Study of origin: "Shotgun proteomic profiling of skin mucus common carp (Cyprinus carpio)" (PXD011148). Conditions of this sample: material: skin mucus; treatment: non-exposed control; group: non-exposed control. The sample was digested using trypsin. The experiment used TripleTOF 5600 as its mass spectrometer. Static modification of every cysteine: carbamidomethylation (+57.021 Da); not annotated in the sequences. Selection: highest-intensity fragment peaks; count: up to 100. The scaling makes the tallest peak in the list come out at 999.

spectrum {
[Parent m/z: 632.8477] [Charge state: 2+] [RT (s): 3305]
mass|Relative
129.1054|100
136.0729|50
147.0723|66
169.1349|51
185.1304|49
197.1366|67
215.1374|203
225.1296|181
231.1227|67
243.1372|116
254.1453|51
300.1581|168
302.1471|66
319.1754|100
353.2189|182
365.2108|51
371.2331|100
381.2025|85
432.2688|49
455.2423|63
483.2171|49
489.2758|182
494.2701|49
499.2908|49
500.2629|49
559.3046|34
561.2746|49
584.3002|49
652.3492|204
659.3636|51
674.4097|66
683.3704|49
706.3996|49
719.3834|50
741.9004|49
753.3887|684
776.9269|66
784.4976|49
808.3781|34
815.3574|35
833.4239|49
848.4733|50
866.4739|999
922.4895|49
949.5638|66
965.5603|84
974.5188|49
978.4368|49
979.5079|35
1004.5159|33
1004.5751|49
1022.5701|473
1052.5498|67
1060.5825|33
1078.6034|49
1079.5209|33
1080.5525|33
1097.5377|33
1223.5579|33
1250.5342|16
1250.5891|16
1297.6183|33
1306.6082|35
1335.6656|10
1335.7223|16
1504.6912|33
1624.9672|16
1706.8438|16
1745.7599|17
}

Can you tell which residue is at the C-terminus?
R = arginine.

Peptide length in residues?
It has 12 residues.

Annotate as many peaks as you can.
y3 +GSR 319.18 | y5 +GI 489.28 | y6 +Y 652.35 | y7 +T 753.39 | y8 +L 866.47 | y9 +V 965.56 | y10 +G 1022.57 | b2 +EL 243.14 | b3 +G 300.16 | b8 833.42 | y3-17 302.15 | y8-18 848.47 | y10-18 1004.58 | b2-18 225.13 | a2 215.14 | internal GVLT 371.23 | immonium Y 136.07

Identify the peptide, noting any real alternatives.
- ELGVLTYGIGSR 99%